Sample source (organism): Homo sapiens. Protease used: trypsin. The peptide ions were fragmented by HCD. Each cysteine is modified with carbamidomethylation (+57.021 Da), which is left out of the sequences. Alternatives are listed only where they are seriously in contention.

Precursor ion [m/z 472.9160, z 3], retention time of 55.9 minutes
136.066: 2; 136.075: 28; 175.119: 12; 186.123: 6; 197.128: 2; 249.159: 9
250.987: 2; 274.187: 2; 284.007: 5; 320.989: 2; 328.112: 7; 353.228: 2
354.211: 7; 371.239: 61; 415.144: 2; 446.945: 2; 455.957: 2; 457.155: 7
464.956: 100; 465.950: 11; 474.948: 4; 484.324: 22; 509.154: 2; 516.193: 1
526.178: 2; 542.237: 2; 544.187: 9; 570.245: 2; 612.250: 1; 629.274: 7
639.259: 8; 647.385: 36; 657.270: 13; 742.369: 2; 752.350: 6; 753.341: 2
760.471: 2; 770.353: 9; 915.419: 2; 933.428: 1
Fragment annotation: 371.239 y3, 647.385 y5, 136.075 imm(Y), 484.324 y4, 657.270 b6, 175.119 y1, 544.187 b5, 770.353 b7, 639.259 b6-H2O, 354.211 y3-NH3, 629.274 a6, 328.112 internal PDD, 457.155 internal PDDE, 186.123 y3(2+), 752.350 b7-H2O, 760.471 y6, 526.178 b5-H2O, 197.128 internal PV, 274.187 y2, 415.144 b4, 353.228 y3-H2O, 516.193 a5
Possible peptides: {"SPDDELLYLPVR": 0.99}
PTMs: none
Chemical formula: C64H101N15O21
Explained intensity: 62%
From protein: Tumor protein 63 (TP63, Q9H3D4)
Residues: 395-406
Species: Homo sapiens
Neutral mass: 1415.726 Da
Order not fixed by the main ion series: S1-D4